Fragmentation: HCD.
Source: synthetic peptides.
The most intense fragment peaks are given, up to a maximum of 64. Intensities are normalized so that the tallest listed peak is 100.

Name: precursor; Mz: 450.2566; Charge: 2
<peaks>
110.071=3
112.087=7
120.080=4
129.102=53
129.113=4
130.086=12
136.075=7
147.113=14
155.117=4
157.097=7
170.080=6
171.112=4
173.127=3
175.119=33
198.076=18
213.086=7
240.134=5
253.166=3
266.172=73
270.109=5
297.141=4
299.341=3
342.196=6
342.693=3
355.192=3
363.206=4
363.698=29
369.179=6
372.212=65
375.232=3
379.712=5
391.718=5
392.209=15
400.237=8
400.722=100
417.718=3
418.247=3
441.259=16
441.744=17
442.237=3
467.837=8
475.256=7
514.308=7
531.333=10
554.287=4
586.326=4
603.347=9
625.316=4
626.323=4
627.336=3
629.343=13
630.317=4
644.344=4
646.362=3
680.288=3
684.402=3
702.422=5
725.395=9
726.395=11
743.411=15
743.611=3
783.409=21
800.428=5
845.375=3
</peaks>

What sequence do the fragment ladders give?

At charge 2+, a precursor m/z of 450.2566 gives a neutral mass of 898.499 Da.

y fragments, read from the C-terminus, starting with one water and one proton (19.018):
y1 175.119: +156.101 = R
y3 418.247: +243.128 = a gap, perhaps D + K, or R + S
y4 531.333: +113.086 = L/I
y5 646.362: +115.029 = D
y6 743.411: +97.049 = P
y7 800.428: +57.017 = G
Final y -> MH+: 99.08 = V

Starting from a proton (1.007), the b series reads from the N-terminus:
b(n) 157.097: +156.090 = a gap, perhaps R, or G + V
b(n) 369.179: +212.082 = a gap, perhaps D + P
b(n) 725.395: +356.216 = an open gap
Difference between MH+ less water and the last b ion: 156.10 = R

That gives VGPDL{243.128}R; these steps do not settle the rest. L is written for L/I.

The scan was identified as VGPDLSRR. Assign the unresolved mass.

- SR: calculated 243.133, observed 243.128
Whole peptide: calculated 898.498 Da, measured 898.499.

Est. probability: 0.99
Fragment assignments: 400.72 -> y7++; 266.17 -> y4++; 372.21 -> y6++; 129.10 -> a2+; 175.12 -> y1+; 363.70 -> y6-NH3++; 783.41 -> y7-NH3+; 441.74 -> precursor-NH3++; 743.41 -> y6+; 392.21 -> y7-NH3++; 629.34 -> y5-NH3+; 726.40 -> y6-NH3+; 531.33 -> y4+; 725.40 -> b7+; 400.24 -> y3-H2O+; 514.31 -> y4-NH3+; 112.09 -> Imm-R-NH3; 157.10 -> b2+; 213.09 -> int(PD); 369.18 -> b4+; 270.11 -> int(GPD); 391.72 -> y7-H2O++; 800.43 -> y7+; 129.11 -> Imm-R; 363.21 -> b7++; 646.36 -> y5+; 418.25 -> y3+